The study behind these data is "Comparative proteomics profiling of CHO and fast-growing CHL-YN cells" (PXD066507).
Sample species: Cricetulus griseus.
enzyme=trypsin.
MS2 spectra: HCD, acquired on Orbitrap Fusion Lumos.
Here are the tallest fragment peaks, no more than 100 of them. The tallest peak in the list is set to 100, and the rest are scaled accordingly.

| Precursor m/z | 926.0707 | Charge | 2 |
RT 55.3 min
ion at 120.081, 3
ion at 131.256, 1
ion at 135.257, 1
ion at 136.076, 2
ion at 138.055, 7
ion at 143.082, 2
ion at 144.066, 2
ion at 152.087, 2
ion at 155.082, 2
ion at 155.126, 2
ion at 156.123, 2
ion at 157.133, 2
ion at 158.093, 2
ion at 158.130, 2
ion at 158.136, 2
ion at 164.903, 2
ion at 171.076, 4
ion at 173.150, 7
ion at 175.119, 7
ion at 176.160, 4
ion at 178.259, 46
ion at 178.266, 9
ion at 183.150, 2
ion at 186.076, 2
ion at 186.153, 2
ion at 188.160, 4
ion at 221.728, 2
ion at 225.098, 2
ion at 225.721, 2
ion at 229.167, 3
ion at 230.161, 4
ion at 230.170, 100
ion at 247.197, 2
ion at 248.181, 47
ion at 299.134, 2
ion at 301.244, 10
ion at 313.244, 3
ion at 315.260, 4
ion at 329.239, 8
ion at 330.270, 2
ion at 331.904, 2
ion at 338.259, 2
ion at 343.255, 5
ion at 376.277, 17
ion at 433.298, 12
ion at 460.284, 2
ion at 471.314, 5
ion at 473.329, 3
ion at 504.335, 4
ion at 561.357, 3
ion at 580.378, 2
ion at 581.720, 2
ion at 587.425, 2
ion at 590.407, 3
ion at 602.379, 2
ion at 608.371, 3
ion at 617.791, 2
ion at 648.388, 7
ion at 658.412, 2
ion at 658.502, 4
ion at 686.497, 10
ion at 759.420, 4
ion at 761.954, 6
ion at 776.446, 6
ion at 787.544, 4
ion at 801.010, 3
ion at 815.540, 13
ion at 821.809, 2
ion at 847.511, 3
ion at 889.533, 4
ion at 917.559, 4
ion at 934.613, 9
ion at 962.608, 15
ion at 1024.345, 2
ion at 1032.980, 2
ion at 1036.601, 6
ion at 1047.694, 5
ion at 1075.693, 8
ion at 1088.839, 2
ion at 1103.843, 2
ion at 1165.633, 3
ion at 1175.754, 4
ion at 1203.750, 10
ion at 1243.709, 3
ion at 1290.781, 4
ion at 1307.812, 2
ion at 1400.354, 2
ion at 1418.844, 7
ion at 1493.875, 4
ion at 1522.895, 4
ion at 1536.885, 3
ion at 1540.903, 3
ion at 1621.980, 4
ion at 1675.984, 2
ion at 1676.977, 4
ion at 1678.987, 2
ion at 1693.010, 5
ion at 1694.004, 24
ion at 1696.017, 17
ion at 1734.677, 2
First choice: [+229.1629]-VK[+229.1629]EFLQSQGK[+229.1629]
Match confidence: 99%
Modifications: a TMT 6/10/11-plex tag on the N-terminus, a TMT 6/10/11-plex tag on K2 and a TMT 6/10/11-plex tag on K10; Chemical formula: C76[13C]12H146N17[15N]3O22; Theoretical neutral mass: 1850.1234 Da; Precursor mass error: +1.9 ppm; Matched intensity: 47%; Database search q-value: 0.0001; Stretches of unproven order: none
Fragment ions:
- 120.081: imm(F)
- 230.170: cleaved tag
- 301.244: a_1
- 329.239: b_1
- 376.277: y_1
- 433.298: y_2
- 561.357: y_3
- 602.379: b_6++
- 648.388: y_4
- 658.502: a_2
- 686.497: b_2
- 759.420: y_5-NH3
- 761.954: y_9++
- 776.446: y_5
- 787.544: a_3
- 815.540: b_3
- 889.533: y_6
- 917.559: precursor-NH3++
- 934.613: a_4
- 962.608: b_4
- 1036.601: y_7
- 1047.694: a_5
- 1075.693: b_5
- 1165.633: y_8
- 1175.754: a_6
- 1203.750: b_6
- 1290.781: b_7
- 1418.844: b_8
- 1522.895: y_9